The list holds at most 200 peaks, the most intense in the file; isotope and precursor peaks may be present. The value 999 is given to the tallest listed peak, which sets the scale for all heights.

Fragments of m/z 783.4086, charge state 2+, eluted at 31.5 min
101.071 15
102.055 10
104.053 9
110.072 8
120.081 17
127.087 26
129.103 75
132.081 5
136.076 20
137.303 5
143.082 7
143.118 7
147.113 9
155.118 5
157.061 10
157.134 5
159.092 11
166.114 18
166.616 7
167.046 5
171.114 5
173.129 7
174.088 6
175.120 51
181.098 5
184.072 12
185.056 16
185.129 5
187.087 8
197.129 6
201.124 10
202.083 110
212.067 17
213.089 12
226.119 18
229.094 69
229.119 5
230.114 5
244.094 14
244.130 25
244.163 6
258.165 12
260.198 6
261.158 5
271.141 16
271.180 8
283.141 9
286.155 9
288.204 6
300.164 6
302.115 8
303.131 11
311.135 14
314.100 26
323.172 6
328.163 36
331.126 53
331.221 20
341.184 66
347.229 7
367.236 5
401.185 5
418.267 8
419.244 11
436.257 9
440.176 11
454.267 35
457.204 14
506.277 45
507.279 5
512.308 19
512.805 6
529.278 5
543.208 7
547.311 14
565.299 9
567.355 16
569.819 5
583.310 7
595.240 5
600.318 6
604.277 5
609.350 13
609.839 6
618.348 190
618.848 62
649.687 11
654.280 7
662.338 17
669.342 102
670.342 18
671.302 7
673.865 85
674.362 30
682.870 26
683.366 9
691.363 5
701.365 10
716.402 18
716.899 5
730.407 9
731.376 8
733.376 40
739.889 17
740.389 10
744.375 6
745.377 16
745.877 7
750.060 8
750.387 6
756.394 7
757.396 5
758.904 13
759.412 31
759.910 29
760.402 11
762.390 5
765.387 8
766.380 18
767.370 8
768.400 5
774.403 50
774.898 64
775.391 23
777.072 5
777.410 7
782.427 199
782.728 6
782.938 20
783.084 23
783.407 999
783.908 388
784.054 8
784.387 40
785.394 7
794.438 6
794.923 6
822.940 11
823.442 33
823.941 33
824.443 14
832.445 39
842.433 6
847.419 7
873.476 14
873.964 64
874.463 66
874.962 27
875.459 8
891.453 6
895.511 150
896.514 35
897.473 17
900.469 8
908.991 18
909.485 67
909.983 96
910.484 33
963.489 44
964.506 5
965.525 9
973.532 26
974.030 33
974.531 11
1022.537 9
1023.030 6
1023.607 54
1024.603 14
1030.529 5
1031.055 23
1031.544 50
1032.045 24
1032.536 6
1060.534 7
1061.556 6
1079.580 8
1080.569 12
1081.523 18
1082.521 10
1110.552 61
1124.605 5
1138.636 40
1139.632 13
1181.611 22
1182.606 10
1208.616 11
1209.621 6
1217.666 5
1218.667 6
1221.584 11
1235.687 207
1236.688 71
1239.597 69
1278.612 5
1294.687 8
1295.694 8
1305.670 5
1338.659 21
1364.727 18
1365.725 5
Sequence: SNEPDKIIYSMIR, 99%
Modified residues: none
Molecular formula: C68H112N18O22S
Calculated monoisotopic mass: 1564.7919 Da
Precursor mass error: +6.8 ppm
Explained intensity: 58%
Bond coverage: 11 of 12
Taxon: Nitratidesulfovibrio vulgaris
Measured neutral mass: 1564.803 Da
Order not fixed by the main ion series: none
Fragment annotation: Imm-E = 102.055, Imm-M = 104.053, Imm-Y = 136.076, a2 = 174.088, y1 = 175.120, b2-H2O = 184.072, b2-NH3 = 185.056, b2 = 202.083, internal PD = 213.089, internal NE = 244.094, internal DK = 244.130, y2-NH3 = 271.180, y2 = 288.204, a3 = 303.131, b3-NH3 = 314.100, b3 = 331.126, internal PDK = 341.184, y3 = 419.244, internal PDKI = 454.267, y4 = 506.277, y4 M+1 = 507.279, y8²⁺ = 512.308, y8²⁺ M+1 = 512.805, b5 = 543.208, internal PDKII = 567.355, y9²⁺ = 569.819, y10-NH3²⁺ = 609.839, y10²⁺ = 618.348, y10²⁺ M+1 = 618.848, b6-NH3 = 654.280, y5 = 669.342, y5 M+1 = 670.342, b6 = 671.302, y11-H2O²⁺ = 673.865, y11-H2O²⁺ M+1 = 674.362, y11²⁺ = 682.870, y11²⁺ M+1 = 683.366, y12-NH3²⁺ = 731.376, y12²⁺ = 739.889, y12²⁺ M+1 = 740.389, b7-H2O = 766.380, p-H2O²⁺ = 774.403, p-NH3²⁺ = 774.898, p²⁺ = 783.407, p²⁺ M+1 = 783.908, y7 = 895.511, y7 M+1 = 896.514, b8 = 897.473, y8 = 1023.607, y8 M+1 = 1024.603, a9 = 1032.536, b9 = 1060.534, y9 = 1138.636, y9 M+1 = 1139.632, y10-NH3 = 1218.667, y10 = 1235.687, y10 M+1 = 1236.688, b11 = 1278.612, y11 = 1364.727, y11 M+1 = 1365.725
Probably mixed in: NNVEFMVADEASLK/2 at m/z 783.88, with y1 = 147.113, b2 = 229.094, y2 = 260.198, b3 = 328.163, y3 = 347.229, y4 = 418.267, b4 = 457.204, y5 = 547.311, b5 = 604.277, y6 = 662.338, y7 = 733.376, y8 = 832.445, y9 = 963.489, y10 = 1110.552, y11 = 1239.597, y12 = 1338.659

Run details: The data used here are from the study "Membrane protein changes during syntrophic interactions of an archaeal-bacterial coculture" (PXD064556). Species in the dataset: Nitratidesulfovibrio vulgaris str. Hildenborough and Methanococcus maripaludis S2. Recorded for this sample: material: whole cells; medium: CCMA medium, anaerobic, 37 °C; time: stationary phase. Proteolytic enzyme: trypsin. MS2 spectra: HCD, acquired on Orbitrap Exploris 480.